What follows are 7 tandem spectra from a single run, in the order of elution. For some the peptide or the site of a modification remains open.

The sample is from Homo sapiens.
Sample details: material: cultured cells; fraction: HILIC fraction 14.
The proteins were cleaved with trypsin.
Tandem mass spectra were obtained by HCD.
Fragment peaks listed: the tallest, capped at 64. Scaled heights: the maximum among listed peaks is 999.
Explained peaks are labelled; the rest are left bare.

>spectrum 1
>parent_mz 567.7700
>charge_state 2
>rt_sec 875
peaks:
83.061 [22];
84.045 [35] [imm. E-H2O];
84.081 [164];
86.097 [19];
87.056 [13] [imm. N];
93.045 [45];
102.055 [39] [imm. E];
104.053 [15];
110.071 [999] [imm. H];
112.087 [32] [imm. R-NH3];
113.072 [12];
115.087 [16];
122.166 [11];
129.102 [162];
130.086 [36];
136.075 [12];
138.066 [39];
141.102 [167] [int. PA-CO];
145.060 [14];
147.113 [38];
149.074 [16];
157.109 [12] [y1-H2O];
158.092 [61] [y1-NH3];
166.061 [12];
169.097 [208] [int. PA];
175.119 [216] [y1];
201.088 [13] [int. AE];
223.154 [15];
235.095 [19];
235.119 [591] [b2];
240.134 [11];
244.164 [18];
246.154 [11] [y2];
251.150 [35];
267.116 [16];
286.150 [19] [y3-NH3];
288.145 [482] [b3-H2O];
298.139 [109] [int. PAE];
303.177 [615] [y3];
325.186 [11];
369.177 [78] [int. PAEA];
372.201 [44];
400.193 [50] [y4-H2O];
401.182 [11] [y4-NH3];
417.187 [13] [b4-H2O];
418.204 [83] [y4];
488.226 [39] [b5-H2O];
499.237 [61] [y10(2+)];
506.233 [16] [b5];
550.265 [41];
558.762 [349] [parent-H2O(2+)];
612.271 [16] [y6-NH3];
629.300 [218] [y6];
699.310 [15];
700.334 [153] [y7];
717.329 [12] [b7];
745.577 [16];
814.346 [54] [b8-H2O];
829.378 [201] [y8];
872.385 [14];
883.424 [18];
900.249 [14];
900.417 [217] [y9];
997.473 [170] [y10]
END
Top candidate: HPAEAPNN(+0.98)GAR (confidence 0.99)

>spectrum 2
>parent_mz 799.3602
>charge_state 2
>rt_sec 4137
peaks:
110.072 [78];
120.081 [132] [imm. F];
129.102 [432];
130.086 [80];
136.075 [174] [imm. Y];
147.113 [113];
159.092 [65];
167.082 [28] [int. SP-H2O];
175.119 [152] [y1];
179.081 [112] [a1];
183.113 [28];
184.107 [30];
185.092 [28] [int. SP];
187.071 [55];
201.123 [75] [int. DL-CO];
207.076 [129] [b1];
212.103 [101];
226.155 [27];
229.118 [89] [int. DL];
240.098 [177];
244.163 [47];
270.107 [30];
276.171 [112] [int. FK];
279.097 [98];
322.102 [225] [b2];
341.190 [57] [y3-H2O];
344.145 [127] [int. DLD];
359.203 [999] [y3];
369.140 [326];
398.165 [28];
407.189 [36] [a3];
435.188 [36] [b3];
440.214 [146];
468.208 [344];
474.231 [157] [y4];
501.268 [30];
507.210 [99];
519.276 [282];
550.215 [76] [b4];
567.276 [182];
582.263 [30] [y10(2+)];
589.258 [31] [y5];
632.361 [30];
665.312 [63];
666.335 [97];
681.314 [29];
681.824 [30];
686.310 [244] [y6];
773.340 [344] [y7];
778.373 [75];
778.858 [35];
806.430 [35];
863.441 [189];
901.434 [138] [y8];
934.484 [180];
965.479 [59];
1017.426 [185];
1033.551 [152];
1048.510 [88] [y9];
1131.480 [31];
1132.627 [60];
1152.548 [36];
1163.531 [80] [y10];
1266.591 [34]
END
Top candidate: (+43.01)-YDLDFKSPDDPSR (confidence 0.99)

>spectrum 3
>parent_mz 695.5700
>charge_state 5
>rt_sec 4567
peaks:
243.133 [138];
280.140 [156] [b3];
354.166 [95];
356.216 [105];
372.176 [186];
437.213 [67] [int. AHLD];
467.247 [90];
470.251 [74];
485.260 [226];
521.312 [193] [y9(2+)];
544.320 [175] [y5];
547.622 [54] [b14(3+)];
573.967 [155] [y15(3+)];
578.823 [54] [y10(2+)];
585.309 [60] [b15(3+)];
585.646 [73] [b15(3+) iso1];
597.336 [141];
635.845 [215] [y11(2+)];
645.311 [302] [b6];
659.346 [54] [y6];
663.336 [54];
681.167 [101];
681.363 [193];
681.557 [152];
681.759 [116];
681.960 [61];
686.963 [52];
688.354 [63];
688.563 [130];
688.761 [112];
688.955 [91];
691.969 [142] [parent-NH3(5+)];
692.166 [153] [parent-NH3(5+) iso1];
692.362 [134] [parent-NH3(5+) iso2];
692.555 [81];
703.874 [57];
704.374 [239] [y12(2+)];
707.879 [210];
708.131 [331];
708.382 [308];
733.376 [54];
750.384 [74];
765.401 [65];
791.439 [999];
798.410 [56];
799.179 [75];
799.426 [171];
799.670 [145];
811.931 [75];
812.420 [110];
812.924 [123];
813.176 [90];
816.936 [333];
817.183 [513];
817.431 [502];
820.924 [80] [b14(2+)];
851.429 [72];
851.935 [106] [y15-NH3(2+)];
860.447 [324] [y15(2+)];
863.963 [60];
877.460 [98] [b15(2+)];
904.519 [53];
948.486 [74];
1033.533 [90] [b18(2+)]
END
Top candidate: AHAHLDTGRREPWLLPSQHNDIIRDALGQR at M+1 (confidence 0.90)

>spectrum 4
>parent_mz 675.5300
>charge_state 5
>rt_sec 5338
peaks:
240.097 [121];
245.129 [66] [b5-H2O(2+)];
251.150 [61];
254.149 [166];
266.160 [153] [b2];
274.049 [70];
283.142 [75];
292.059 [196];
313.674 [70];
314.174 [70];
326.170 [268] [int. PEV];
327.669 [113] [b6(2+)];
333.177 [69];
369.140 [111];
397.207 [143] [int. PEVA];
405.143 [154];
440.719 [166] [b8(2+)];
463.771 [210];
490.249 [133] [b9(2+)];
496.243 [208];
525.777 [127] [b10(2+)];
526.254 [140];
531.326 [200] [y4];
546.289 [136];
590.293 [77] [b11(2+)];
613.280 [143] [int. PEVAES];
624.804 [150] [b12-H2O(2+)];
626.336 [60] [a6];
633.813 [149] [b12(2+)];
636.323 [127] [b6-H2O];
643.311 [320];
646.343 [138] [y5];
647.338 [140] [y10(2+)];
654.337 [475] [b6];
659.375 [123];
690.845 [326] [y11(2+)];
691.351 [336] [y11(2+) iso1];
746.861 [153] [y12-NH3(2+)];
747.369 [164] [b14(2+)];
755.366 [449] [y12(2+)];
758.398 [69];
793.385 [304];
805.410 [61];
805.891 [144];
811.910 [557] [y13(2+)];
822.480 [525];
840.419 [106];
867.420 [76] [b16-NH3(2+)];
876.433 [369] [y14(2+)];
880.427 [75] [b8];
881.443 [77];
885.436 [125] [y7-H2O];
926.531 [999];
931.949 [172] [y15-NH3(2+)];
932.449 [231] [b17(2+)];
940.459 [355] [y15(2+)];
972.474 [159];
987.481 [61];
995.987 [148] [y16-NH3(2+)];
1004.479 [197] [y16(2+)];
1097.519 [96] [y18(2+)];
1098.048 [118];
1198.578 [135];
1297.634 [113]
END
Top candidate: HKGSPFPEVAESVQQELESYRAQEDEVKR at M+1 (confidence 0.55); alternatively HKGSPFPEVAESVQ(+0.98)QELESYRAQEDEVKR (confidence 0.25); alternatively HKGSPFPEVAESVQQ(+0.98)ELESYRAQEDEVKR (confidence 0.10)

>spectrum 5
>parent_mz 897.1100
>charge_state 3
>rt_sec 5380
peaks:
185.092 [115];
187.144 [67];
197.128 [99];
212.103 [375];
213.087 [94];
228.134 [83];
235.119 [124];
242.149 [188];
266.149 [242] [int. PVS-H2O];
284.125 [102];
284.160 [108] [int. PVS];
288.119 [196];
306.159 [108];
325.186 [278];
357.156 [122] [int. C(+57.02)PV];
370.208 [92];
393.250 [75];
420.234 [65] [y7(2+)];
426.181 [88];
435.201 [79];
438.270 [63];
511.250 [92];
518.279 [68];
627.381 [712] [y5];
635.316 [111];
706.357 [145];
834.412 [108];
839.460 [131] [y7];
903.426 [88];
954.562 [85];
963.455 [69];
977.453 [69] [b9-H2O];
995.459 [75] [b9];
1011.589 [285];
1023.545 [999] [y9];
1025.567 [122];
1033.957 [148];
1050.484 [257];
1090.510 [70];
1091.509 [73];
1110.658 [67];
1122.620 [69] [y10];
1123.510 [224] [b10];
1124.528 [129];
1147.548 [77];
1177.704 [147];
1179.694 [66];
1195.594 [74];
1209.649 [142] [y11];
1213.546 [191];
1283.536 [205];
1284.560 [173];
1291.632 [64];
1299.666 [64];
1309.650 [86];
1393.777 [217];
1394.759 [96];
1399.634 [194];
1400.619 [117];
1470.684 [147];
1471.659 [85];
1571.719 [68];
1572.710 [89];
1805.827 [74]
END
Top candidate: DLC(+57.02)HPVSSVQC(+57.02)PVSVPSPDPELLR at M+1 (confidence 0.90)

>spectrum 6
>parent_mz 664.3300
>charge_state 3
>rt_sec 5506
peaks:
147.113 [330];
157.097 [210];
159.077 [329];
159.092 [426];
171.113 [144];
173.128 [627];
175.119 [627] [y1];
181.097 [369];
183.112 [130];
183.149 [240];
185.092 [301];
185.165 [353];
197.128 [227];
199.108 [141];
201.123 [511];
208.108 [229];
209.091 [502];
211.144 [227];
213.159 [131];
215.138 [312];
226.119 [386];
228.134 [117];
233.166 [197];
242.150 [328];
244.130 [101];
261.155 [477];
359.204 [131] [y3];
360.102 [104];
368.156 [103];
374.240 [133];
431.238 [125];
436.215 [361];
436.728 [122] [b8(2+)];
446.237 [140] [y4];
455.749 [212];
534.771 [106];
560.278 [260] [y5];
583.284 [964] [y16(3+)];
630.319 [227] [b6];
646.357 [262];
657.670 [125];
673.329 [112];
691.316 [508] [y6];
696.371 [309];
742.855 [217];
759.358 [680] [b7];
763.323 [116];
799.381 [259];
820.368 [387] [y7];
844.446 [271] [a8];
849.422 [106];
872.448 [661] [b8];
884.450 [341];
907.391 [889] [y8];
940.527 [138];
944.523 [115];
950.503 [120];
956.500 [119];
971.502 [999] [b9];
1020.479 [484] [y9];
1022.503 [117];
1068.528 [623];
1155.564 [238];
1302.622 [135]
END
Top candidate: SRSGLEELVLSEMNSPSR (confidence 0.90)

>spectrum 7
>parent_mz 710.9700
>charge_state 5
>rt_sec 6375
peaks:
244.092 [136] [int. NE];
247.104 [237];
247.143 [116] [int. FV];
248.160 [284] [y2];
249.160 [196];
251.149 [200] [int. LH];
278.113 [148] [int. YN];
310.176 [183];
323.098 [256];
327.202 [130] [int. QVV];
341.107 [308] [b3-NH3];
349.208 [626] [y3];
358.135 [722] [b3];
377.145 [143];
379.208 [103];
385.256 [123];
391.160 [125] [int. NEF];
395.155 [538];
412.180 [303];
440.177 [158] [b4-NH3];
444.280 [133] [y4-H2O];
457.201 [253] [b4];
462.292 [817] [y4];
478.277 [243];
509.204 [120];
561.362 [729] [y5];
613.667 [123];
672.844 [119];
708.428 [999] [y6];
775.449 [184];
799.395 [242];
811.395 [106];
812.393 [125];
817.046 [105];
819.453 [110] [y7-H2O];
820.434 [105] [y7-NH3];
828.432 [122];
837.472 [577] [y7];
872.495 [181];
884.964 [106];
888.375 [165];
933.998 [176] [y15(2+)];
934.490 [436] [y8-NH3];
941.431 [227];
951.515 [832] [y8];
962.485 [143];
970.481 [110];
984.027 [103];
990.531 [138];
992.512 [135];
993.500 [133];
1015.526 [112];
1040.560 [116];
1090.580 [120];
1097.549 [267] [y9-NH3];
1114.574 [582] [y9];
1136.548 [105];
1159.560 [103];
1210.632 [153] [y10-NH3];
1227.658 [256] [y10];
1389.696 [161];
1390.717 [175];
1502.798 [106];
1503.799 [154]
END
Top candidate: DNQVVQ(+0.98)LHPSTVLDHKPEWVLYNEFVLTTK (confidence 0.70); alternatively DNQVVQLHPSTVLDHKPEWVLYNEFVLTTK at M+1 (confidence 0.20)